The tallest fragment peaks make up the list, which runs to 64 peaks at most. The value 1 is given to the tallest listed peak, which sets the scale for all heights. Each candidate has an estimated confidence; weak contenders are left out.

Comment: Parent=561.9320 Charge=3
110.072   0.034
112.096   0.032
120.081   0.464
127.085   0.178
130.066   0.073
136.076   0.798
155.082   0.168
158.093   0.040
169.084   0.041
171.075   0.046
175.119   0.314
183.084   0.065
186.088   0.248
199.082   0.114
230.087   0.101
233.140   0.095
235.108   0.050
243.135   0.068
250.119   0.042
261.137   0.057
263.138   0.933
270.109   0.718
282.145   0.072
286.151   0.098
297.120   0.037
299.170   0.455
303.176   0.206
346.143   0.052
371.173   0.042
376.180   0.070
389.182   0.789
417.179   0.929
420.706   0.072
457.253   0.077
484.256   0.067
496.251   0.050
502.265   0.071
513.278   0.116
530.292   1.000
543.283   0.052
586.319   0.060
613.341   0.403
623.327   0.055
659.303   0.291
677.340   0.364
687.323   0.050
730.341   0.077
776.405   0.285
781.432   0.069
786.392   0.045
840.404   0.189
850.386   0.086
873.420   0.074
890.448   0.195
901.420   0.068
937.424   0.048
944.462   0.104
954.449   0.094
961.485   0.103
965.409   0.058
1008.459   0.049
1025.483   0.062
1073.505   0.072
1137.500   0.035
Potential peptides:
  [+26.0157]-AGDFLEANYM[+15.9949]NLQR (prob. 90%)
Theoretical neutral mass: 1682.7723 Da; Error: +1.1 ppm; Matched intensity: 62%; Bonds covered: 9 of 13; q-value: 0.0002; Protein match: Complement C3 (C3, P01024); Position in protein: 1172-1185; Protein's organism: Homo sapiens; Neutral mass: 1682.774 Da; Stretches of unproven order: A1-G2, L5-E6, M10-L12
Ion assignments: 417.179 is b4 | 136.076 is imm Y | 389.182 is a4 | 270.109 is b3 | 120.081 is imm F | 613.341 is y5-CH4SO | 677.340 is y5 | 175.119 is y1 | 659.303 is b6 | 776.405 is y6-CH4SO | 186.088 is int(AN) | 303.176 is y2 | 890.448 is y7-CH4SO | 840.404 is y6 | 127.085 is a2 | 155.082 is b2 | 513.278 is y4-NH3 | 961.485 is y8-CH4SO | 286.151 is y2-NH3 | 954.449 is y7 | 730.341 is b7 | 420.706 is y6++ | 243.135 is int(LE) | 1025.483 is y8 | 1008.459 is y8-NH3 | 937.424 is y7-NH3 | 158.093 is y1-NH3 | 1137.500 is y9-NH3

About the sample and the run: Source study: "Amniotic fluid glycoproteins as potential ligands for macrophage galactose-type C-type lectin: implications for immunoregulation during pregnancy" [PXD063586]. The sample comes from Homo sapiens. Experimental condition: material: amniotic fluid. Digested with trypsin. The experiment used Orbitrap Exploris 480 as its mass spectrometer.